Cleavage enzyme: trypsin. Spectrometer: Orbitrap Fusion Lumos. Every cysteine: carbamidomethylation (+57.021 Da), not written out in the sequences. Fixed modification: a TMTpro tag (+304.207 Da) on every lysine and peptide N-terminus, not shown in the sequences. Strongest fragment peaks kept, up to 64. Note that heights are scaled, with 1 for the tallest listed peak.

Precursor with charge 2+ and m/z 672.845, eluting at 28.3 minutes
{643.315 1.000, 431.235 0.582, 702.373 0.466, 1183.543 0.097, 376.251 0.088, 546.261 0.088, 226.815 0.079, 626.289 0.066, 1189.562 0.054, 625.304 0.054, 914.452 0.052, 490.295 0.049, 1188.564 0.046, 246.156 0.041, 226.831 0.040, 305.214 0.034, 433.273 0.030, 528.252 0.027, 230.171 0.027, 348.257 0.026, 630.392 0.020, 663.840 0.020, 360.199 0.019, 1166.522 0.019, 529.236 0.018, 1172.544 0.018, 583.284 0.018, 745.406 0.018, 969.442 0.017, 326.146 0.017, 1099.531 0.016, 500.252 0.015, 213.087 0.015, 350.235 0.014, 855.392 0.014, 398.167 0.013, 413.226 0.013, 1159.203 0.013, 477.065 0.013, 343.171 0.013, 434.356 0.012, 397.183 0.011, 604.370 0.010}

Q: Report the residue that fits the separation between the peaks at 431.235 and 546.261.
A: For a gap of 115.026, the match is asparagine (N) with deamidation, with residue mass 115.027.

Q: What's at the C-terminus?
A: Residue: arginine (R).

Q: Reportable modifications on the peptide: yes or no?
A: Yes, record deamidation on N7.

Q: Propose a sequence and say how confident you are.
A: AGGPDPN(deam)ANAR
Confidence: 99%
Not ruled out: none found

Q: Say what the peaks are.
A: 213.087 [internal-PD], 246.156 [y2], 305.214 [intact tag], 343.171 [y3-NH3], 348.257 [a1], 360.199 [y3], 376.251 [b1], 398.167 [internal-PN(deam)AN], 413.226 [y4-H2O], 431.235 [y4], 433.273 [b2], 490.295 [b3], 529.236 [y5-NH3], 546.261 [y5], 626.289 [y6-NH3], 643.315 [y6], 663.840 [parent-H2O²⁺], 702.373 [b5], 855.392 [y8], 914.452 [b7], 969.442 [y10], 1099.531 [b9]

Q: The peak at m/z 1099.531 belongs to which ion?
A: The ion at m/z 1099.531 is b9, corresponding to the first 9 residues (AGGPDPNAN), charge 1+.

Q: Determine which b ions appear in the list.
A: b1, b2, b3, b5, b7 and b9.

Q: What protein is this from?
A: Probable transcriptional regulatory protein Bd1964 (Bd1964, P62033), residues 34 to 44.